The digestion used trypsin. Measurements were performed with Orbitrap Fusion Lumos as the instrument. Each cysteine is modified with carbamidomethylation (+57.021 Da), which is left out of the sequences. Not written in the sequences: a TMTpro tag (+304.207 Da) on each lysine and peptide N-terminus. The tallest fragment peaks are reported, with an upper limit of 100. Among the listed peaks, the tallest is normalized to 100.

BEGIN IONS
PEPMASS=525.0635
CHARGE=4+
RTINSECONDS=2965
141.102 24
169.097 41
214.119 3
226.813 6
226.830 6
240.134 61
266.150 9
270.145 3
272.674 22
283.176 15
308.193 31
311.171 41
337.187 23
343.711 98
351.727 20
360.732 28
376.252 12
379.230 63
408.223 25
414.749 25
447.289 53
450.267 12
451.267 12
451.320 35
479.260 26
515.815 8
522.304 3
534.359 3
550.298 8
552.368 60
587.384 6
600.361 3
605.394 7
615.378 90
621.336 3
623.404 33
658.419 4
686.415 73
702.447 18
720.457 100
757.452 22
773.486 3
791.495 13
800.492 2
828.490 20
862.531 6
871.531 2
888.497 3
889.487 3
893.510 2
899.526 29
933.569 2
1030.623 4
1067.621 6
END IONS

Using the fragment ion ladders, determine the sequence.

For the precursor at m/z 525.0635 in charge state 4+, the neutral mass is 2096.225 Da.

With water plus a proton (19.018) as the starting point, the y ladder from the C-terminus reads:
y1 451.320: +432.302 = K(+304.21)
y2 552.368: +101.048 = T
y3 623.404: +71.036 = A
y4 720.457: +97.053 = P
y5 791.495: +71.038 = A
y6 862.531: +71.036 = A
y7 933.569: +71.038 = A
y8 1030.623: +97.054 = P
MH+ minus the last y ion: 1066.61 = unidentified residues

The b-ion series, read from the N-terminus, with a start of 1.007 (one proton):
b1 376.252: +375.245 = A with the terminal +304.21
b2 447.289: +71.037 = A
b4 615.378: +168.089 = a gap that fits A + P (order open)
b5 686.415: +71.037 = A
b6 757.452: +71.037 = A
b7 828.490: +71.038 = A
b8 899.526: +71.036 = A
b10 1067.621: +168.095 = a gap that fits A + P (order open)

These steps get as far as AA(168.089 Da)AAAA(168.095 Da)PAAAPATK, leaving the gaps open.

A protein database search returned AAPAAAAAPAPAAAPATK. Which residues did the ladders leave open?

168.089 = PA (calculated 168.090)
168.095 = PA (calculated 168.090)
The whole peptide comes to 2096.224 Da, against 2096.225 measured.

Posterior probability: 99%
Peak assignments: internal AP-CO at 141.102, internal AP at 169.097, internal AAA at 214.119, internal APA at 240.134, internal PAP at 266.150, internal PAT at 270.145, internal APAA at 311.171, internal APAP at 337.187, y4-H2O^2 at 351.727, y4^2 at 360.732, b1 at 376.252, internal PAPAA at 408.223, b2 at 447.289, y1 at 451.320, internal PAPAAA at 479.260, y8^2 at 515.815, y2-H2O at 534.359, y2 at 552.368, a4 at 587.384, y3-H2O at 605.394, b4 at 615.378, y3 at 623.404, a5 at 658.419, b5 at 686.415, y4-H2O at 702.447, y4 at 720.457, b6 at 757.452, y5-H2O at 773.486, y5 at 791.495, a7 at 800.492, b7 at 828.490, y6 at 862.531, a8 at 871.531, b8 at 899.526, y7 at 933.569, y8 at 1030.623, b10 at 1067.621